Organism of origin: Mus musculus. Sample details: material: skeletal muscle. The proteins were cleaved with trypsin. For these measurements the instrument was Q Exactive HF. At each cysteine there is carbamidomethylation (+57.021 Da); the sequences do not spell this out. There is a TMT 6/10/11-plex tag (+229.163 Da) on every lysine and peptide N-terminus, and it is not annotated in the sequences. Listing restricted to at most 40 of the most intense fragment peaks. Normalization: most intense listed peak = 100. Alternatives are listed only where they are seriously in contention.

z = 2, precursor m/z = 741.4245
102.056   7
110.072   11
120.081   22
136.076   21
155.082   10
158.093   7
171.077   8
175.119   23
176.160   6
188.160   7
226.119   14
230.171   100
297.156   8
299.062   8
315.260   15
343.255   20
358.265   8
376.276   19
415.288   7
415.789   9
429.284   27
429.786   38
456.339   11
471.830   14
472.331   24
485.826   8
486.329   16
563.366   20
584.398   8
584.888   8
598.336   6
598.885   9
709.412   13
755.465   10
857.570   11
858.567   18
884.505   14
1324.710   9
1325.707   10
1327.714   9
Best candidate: LIQGNEYLFR
Confidence in the match: confident
Modifications: only the fixed ones
Theoretical neutral mass: 1480.8241 Da
Intensity explained: 43%
Backbone bonds with an ion: 6 of 9
From protein: Titin (Ttn, A2ASS6)
Organism: Mus musculus
Precursor neutral mass: 1480.834 Da
Identified fragments: cleaved tag 230.171 | y(1) 175.119 | Imm-F 120.081 | Imm-Y 136.076 | b(1) 343.255 | a(1) 315.260 | b(6) 884.505 | b(2) 456.339 | b(5) 755.465 | b(3) 584.398 | Imm-E 102.056 | y(1)-NH3 158.093 | y(4) 598.336